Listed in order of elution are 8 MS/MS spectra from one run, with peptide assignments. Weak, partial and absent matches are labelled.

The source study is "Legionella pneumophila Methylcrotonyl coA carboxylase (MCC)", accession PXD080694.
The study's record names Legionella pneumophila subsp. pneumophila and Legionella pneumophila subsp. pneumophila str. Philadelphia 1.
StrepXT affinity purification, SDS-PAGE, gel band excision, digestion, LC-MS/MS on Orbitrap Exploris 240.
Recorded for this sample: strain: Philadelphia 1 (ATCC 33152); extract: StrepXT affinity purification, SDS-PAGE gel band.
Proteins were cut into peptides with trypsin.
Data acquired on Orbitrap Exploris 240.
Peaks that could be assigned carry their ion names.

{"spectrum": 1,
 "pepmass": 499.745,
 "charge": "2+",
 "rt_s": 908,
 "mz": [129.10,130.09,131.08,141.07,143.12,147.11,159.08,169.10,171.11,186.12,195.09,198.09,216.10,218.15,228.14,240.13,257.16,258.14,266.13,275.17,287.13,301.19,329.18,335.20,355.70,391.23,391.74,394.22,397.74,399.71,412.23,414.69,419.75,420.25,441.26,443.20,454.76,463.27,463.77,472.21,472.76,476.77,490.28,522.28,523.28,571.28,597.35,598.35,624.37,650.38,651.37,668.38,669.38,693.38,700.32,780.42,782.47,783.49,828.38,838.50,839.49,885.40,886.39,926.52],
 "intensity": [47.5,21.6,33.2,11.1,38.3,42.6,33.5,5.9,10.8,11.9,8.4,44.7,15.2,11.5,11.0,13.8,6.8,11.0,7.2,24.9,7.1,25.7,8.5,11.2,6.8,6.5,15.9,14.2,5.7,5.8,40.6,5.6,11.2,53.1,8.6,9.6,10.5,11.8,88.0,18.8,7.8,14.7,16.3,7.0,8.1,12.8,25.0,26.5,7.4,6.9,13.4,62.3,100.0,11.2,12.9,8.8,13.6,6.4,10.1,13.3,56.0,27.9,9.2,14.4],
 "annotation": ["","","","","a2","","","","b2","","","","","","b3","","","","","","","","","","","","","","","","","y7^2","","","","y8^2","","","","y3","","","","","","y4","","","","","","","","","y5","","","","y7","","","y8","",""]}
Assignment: LGGAEVHC[Carbamidomethyl]R
Est. probability: 85%
Competing matches: other (prob. 15%)
Theoretical neutral mass: 997.4763 Da
From protein: Propionyl CoA carboxylase beta subunit (lpg1827, Q5ZUH1)
Location: 232-240

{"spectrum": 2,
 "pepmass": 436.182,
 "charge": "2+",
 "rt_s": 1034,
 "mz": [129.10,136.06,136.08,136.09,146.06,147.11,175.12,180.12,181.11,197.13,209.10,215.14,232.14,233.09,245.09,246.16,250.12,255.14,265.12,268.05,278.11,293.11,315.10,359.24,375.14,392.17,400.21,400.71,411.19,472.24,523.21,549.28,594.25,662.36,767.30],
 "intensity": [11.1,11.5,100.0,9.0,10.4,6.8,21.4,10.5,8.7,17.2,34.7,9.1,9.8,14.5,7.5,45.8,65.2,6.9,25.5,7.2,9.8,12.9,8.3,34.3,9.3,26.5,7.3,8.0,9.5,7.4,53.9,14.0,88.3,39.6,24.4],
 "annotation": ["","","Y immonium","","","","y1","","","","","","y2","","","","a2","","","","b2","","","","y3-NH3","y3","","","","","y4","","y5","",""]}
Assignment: NYAMC[Carbamidomethyl]GR
Est. probability: 99%
Theoretical neutral mass: 870.3476 Da
From protein: Propionyl CoA carboxylase beta subunit (lpg1827, Q5ZUH1)
Location: 421-427

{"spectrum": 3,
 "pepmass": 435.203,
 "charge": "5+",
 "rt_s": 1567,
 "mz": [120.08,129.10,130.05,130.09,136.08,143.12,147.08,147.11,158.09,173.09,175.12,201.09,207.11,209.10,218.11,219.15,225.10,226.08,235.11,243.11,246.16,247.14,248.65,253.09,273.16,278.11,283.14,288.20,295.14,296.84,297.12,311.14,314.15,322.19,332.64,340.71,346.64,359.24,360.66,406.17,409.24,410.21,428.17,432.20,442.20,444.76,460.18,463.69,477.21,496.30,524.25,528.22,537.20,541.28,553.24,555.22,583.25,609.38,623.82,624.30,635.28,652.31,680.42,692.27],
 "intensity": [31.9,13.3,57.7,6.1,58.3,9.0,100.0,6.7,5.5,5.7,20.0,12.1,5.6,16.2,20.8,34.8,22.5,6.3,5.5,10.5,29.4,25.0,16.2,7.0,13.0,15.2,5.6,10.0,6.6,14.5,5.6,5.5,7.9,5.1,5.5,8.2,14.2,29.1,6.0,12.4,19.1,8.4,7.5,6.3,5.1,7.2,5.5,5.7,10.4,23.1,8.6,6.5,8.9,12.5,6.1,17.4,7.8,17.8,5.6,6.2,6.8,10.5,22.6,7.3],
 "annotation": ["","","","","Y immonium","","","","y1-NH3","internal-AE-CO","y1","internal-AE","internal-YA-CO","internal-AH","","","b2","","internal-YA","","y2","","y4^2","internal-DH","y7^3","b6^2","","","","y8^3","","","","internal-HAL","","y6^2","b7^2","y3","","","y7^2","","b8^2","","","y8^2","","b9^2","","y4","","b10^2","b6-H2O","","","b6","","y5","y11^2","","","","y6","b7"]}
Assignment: HSGASDHYAENDAHALHLAR
Est. probability: 75%
Competing matches: other (prob. 25%)

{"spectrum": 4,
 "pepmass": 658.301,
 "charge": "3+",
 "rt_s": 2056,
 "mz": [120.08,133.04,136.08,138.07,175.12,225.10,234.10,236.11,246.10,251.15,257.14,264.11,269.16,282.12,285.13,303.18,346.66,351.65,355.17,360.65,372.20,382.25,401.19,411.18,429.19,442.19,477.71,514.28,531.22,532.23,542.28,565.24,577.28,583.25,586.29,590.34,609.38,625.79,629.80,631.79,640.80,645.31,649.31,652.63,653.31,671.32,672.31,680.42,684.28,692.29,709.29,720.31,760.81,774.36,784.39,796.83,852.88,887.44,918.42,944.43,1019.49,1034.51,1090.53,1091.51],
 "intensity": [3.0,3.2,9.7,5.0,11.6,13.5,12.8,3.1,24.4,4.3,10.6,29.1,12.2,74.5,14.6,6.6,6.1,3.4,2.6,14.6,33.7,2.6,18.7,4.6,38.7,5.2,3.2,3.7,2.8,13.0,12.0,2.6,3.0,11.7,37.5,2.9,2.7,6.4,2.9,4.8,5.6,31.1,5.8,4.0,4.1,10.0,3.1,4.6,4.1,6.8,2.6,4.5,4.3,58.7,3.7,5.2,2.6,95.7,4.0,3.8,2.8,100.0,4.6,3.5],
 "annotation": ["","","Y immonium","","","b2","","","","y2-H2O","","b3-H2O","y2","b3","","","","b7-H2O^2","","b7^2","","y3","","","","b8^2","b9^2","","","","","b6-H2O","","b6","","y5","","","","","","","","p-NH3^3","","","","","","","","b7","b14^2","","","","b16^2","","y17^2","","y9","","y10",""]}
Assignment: HSGVSDHYAENDAHALHL
Est. probability: 99%
Theoretical neutral mass: 1971.8824 Da
From protein: Propionyl CoA carboxylase beta subunit (lpg1827, Q5ZUH1)
Location: 241-258

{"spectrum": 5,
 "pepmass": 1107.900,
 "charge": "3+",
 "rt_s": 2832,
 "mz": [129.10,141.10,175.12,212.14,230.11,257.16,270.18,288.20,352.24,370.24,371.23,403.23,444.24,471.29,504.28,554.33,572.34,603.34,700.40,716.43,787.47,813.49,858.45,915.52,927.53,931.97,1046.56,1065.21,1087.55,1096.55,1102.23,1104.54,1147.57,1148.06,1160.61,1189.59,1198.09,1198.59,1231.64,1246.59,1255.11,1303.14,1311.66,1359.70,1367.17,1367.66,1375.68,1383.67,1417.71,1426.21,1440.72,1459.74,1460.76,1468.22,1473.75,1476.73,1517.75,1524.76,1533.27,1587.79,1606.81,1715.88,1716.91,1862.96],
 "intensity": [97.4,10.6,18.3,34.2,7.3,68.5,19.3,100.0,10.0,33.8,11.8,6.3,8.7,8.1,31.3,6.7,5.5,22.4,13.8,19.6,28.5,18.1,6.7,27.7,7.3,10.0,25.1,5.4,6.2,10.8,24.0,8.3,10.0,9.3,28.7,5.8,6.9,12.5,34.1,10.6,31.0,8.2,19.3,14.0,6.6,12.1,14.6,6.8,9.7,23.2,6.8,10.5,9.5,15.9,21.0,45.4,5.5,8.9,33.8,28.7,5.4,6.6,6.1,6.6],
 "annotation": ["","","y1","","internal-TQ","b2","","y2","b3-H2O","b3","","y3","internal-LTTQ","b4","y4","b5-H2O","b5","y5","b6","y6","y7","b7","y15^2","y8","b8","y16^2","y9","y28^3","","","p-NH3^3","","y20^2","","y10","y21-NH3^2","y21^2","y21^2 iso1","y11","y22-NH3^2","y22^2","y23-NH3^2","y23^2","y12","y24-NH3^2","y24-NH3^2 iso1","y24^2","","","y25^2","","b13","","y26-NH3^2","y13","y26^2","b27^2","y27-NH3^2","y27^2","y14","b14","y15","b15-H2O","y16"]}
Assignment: [Carbamidomethyl]-AKLTTQINTSSQEFKNNQANMQALVTDLR
Est. probability: 50%
Competing matches: AK[Carbamidomethyl]LTTQINTSSQEFKNNQANMQALVTDLR (prob. 25%); other (prob. 25%)
Same sequence; the site is what is uncertain.

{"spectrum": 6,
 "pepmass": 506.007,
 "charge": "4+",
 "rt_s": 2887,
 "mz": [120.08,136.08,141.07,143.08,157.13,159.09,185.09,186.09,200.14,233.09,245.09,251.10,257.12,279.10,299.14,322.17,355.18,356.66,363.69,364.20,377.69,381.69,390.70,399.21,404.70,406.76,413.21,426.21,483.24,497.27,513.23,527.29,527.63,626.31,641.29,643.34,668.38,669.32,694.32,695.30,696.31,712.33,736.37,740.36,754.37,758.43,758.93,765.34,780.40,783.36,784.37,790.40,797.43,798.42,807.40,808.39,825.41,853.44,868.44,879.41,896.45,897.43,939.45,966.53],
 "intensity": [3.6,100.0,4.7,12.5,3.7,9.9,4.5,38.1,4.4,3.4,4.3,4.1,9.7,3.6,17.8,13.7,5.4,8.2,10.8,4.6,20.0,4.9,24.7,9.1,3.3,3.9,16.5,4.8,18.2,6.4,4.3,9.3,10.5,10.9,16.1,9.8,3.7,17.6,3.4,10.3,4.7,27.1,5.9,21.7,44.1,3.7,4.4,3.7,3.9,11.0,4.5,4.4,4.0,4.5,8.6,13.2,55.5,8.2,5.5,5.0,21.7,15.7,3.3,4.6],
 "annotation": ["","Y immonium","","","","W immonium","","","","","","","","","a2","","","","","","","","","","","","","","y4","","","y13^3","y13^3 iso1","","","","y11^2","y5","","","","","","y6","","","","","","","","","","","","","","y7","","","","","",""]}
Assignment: YYDPM[Oxidation]IAK[Carbamidomethyl]LIAWGHNR
Est. probability: 55%
Competing matches: [Carbamidomethyl]-YYDPM[Oxidation]IAKLIAWGHNR (prob. 10%); other (prob. 35%)
Same sequence; the site is what is uncertain.

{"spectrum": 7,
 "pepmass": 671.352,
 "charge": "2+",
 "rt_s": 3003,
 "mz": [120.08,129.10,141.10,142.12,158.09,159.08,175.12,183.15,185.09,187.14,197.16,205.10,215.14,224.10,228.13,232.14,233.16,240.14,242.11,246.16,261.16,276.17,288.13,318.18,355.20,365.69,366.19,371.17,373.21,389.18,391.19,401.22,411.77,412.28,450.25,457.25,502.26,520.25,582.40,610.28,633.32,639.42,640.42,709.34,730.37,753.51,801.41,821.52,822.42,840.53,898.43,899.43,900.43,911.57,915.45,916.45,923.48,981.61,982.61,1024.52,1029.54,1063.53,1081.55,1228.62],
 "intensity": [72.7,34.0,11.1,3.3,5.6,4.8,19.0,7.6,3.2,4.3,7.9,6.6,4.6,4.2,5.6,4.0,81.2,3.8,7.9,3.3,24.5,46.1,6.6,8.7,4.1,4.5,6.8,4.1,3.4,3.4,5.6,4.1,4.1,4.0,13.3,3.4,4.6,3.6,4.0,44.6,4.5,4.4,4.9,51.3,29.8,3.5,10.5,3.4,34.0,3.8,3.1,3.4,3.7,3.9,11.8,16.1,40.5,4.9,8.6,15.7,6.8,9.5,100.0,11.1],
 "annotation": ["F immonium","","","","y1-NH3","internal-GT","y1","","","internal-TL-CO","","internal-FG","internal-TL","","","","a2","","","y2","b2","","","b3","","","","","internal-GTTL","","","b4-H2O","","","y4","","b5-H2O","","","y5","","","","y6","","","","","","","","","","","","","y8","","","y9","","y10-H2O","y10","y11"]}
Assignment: LFGTTLVC[Carbamidomethyl]GFAR
Est. probability: 99%
Theoretical neutral mass: 1340.6911 Da
From protein: Propionyl CoA carboxylase beta subunit (lpg1827, Q5ZUH1)
Location: 322-333

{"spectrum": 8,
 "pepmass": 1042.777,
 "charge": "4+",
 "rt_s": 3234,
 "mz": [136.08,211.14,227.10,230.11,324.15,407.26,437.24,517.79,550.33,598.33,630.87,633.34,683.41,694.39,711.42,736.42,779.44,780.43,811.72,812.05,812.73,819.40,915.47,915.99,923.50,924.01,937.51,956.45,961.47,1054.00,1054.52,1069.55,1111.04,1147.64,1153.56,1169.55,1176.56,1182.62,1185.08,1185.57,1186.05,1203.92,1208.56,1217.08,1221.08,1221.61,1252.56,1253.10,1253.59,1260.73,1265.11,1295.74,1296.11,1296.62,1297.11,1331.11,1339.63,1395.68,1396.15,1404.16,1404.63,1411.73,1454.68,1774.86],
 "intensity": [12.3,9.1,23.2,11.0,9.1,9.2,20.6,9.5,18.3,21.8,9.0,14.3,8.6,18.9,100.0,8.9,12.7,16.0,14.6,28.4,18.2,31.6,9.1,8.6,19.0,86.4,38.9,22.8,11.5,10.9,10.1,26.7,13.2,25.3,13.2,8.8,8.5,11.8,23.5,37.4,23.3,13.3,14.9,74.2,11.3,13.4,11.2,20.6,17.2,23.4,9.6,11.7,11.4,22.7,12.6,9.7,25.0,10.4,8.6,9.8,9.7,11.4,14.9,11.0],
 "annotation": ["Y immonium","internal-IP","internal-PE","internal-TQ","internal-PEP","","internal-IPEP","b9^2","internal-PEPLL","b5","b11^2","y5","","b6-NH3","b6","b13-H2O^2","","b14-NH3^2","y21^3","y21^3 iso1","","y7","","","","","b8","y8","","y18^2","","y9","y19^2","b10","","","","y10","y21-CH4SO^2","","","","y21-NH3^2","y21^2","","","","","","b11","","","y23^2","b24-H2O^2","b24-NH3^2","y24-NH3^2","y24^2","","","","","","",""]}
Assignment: KNNQLIPEPLLTQSSAPDNSVM[Oxidation]SEFDIILHGESYHVK via the M+1 peak
Est. probability: 85%
Competing matches: other (prob. 15%)
Theoretical neutral mass: 4166.0630 Da
From protein: Oxaloacetate decarboxylase alpha subunit (lpg0466, Q5ZYA6)
Location: 448-484